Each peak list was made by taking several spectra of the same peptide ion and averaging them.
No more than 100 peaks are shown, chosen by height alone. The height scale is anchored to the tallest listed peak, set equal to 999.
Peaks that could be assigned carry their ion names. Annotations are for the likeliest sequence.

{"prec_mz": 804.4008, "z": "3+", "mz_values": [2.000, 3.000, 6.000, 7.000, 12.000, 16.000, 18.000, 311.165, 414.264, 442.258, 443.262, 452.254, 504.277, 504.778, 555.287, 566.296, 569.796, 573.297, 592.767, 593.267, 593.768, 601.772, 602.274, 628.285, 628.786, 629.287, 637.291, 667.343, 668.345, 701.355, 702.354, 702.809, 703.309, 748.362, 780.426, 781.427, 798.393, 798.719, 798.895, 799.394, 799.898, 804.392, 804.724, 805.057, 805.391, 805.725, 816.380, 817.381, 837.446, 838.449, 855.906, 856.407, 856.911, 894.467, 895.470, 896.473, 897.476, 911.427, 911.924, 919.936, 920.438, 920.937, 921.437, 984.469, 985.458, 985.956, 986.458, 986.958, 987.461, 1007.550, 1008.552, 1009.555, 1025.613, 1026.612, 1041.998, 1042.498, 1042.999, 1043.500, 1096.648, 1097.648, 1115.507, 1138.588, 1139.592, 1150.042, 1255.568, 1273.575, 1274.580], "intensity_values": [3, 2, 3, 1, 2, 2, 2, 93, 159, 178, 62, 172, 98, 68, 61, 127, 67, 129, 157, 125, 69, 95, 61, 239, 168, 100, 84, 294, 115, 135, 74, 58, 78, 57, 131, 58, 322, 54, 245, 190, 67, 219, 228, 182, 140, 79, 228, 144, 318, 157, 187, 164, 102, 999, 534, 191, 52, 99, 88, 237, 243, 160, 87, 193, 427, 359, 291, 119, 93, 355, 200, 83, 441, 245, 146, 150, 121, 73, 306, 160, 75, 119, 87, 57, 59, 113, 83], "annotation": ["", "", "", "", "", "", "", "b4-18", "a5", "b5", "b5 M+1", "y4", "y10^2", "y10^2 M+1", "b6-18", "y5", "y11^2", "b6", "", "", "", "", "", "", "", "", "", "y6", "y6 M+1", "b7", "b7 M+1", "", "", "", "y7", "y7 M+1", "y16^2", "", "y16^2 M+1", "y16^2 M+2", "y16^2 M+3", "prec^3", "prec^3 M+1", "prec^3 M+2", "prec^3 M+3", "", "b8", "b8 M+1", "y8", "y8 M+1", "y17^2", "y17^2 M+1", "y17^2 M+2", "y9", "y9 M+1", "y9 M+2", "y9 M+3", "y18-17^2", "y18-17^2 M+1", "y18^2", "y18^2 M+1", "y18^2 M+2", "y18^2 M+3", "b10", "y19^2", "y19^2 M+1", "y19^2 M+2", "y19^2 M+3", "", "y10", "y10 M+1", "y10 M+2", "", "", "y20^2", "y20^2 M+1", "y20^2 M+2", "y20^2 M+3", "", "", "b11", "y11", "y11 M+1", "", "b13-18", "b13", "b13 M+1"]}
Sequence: LGSALMQDPAMSAMLGGLTNPAHK - 99%
Chemical formula: C102H171N29O32S3
Calculated monoisotopic mass: 2410.1807 Da
Explained intensity: 80%

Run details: The sample comes from Zea mays. Fragmentation was carried out by CID.